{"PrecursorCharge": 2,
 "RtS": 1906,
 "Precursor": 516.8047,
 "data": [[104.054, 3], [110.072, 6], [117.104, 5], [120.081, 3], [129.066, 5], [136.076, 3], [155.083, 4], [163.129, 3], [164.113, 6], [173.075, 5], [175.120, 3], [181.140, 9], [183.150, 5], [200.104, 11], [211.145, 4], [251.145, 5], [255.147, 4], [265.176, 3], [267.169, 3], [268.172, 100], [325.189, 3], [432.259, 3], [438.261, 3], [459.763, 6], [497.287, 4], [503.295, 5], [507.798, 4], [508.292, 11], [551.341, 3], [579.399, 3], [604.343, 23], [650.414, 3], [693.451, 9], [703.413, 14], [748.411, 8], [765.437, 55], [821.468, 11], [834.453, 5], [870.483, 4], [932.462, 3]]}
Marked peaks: 181.140: y1 +R[Label:13C(6)] | 268.172: y2 +S | 870.483: y7 | 438.261: b3 +R[Label:13C(6)]FQ | 551.341: b4 +L | 650.414: b5 +V | 765.437: b6 +D | 163.129: y1-18 | 164.113: y1-17 | 251.145: y2-17 | 267.169: b4-18^2 | 748.411: b6-17 | 834.453: b7-18 | 507.798: precursor-18^2 | 508.292: precursor-17^2 | 120.081: immonium F
Proposed sequence: R[Label:13C(6)]FQLVDSR[Label:13C(6)]
Confidence: very high
Close rivals: nothing close
Chemical formula: C32[13C]12H73N15O13
Precursor error: +3.3 ppm
Explained intensity: 61%
Bonds covered: 6 of 7
Taxon: Homo sapiens
Residues the ladder does not order: F2-Q3

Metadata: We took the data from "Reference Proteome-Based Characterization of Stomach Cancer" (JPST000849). The sample was obtained from Homo sapiens. Conditions of this sample: strain: SNU-16; material: cells; health: stomach cancer; fraction: fraction 6. Enzymatic digestion was performed using trypsin. Tandem mass spectra were obtained on Q Exactive by means of HCD fragmentation.